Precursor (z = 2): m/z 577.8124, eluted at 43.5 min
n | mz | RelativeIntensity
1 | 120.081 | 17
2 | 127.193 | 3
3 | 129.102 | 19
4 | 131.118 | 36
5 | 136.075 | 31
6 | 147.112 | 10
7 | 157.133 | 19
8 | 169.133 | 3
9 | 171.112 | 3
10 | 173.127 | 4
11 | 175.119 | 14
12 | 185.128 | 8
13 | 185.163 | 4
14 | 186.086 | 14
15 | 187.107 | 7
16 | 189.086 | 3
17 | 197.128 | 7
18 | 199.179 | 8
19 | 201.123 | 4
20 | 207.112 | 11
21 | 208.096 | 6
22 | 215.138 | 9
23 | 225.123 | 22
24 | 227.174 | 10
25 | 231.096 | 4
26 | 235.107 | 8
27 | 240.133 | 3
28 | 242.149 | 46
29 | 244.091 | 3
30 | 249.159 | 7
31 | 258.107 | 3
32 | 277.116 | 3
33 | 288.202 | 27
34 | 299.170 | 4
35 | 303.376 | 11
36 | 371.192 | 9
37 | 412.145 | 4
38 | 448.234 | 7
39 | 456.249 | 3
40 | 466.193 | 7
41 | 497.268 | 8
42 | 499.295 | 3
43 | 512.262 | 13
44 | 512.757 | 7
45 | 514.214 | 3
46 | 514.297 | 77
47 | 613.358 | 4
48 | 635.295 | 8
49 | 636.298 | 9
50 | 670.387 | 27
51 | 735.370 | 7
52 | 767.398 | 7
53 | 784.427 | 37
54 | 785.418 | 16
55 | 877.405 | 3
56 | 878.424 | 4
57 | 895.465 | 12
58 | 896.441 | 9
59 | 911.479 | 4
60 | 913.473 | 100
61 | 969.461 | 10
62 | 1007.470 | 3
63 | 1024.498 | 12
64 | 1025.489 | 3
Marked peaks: y1 = 175.12 | y2 = 288.20 | y4 = 514.30 | y5 = 613.36 | y6 = 670.39 | y7 = 784.43 | y8 = 913.47 | b2 = 242.15 | b3 = 371.19 | y4-NH3 = 497.27 | y7-NH3 = 767.40 | y8-H2O = 895.47 | y8-NH3 = 896.44 | y8-H2O²⁺ = 448.23 | y9-NH3 = 1024.50 | y9-H2O²⁺ = 512.26 | y9-NH3²⁺ = 512.76 | b2-NH3 = 225.12 | int. VP-CO = 169.13 | int. VP = 197.13 | int. EN = 244.09 | int. QE = 258.11
Interpretation: LQENGVPELR - near certain, 99%
Mods: none | Formula: C49H83N15O17 | Error: +1.0 ppm | Share of listed intensity explained: 56% | Measured neutral mass: 1153.610 Da

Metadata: Digested with trypsin. Fragmentation by HCD.